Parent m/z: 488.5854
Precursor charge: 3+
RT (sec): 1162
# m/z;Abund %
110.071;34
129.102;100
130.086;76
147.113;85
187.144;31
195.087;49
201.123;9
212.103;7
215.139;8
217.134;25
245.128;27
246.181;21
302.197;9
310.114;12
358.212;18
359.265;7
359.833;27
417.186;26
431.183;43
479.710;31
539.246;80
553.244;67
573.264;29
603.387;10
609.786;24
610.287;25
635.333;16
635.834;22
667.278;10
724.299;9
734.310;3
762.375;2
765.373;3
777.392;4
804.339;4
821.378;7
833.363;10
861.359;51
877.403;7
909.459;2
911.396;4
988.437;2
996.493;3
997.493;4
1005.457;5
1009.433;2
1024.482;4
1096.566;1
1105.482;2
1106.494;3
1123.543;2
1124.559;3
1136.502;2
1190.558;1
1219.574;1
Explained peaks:
147.113,y1 +K
246.181,y2 +V
359.265,y3 +L
603.387,y5 +PF
302.197,y5^2
635.333,y10^2
195.087,b2 +GH
310.114,b3 +D
724.299,b6 +ERE
861.359,b7 +H
431.183,b7^2
479.710,b8^2 +P
1105.482,b9 +F
553.244,b9^2
609.786,b10^2 +L
129.102,y1-18
130.086,y1-17
833.363,a7
217.134,int. PF-28
245.128,int. PF
358.212,int. PFL
110.071,imm(H)
610.287,b10^2 M+1
635.834,y10^2 M+1
Top hit: GHDEREHPFLVK (secure, 99%)
Mods: none
Molecular formula: C65H98N20O19
Calculated mass: 1462.7317 Da
Mass error: +1.8 ppm
Cleavages seen: 8 of 11
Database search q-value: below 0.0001
Protein's organism: Homo sapiens
Residues whose order the peaks leave open: G1-H2, E4-E6

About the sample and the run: The biological source of the sample is Homo sapiens. Proteolysis: trypsin. For these spectra the fragmentation method was HCD.